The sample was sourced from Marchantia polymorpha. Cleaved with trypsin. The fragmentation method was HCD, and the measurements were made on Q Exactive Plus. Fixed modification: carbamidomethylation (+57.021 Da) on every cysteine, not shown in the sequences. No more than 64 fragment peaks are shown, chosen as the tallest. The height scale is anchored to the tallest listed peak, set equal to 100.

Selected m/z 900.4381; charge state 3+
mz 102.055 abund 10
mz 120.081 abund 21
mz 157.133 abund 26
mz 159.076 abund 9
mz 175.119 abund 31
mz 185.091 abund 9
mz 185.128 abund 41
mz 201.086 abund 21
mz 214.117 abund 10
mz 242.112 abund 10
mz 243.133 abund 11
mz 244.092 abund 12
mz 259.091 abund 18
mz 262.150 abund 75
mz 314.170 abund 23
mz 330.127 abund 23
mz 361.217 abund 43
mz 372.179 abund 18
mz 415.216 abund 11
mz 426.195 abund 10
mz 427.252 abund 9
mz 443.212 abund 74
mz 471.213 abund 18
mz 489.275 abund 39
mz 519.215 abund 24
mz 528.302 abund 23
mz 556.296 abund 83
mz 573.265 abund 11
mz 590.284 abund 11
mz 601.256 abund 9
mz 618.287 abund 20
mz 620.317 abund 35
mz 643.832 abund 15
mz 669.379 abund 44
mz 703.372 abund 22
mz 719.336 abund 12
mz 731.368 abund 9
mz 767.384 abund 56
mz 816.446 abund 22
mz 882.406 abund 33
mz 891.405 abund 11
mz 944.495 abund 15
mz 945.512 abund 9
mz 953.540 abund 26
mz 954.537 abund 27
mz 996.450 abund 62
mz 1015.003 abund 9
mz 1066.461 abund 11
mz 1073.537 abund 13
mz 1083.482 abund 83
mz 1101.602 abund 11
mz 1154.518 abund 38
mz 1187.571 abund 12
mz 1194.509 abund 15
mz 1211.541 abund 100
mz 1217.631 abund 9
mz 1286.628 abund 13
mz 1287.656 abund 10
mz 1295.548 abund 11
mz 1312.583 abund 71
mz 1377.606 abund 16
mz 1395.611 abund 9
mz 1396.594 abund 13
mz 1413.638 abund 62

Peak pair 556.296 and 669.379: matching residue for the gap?
They sit 113.083 apart, and that matches leucine or isoleucine (L/I) (residue mass 113.084).

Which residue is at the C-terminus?
Arginine, written R.

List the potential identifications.
* IAEELIFGAENVTTGASNDFMQVSR (near certain, 99%)

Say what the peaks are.
175.12: y1; 262.15: y2; 361.22: y3; 489.28: y4; 620.32: y5; 767.38: y6; 882.41: y7; 996.45: y8; 1083.48: y9; 1154.52: y10; 1211.54: y11; 1312.58: y12; 1413.64: y13; 185.13: b2; 314.17: b3; 443.21: b4; 556.30: b5; 669.38: b6; 816.45: b7; 944.50: b9; 1073.54: b10; 1066.46: y9-NH3; 1194.51: y11-NH3; 157.13: a2; 415.22: a4; 528.30: a5; 159.08: TG internal; 201.09: AE internal; 214.12: NV internal; 243.13: EL internal; 244.09: EN internal; 259.09: EE internal; 330.13: AEE internal; 102.06: Imm-E; 120.08: Imm-F

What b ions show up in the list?
b2, b3, b4, b5, b6, b7, b9 and b10.

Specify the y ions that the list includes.
y1, y2, y3, y4, y5, y6, y7, y8, y9, y10, y11, y12 and y13.

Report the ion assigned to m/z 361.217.
Peak at m/z 361.217, assigned y3: the last 3 residues (VSR), charge 1+.

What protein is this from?
AAA+ ATPase domain-containing protein (AXG93_2528s1390, A0A176WQF9), residues 590 to 614 (shared; other genes: 1).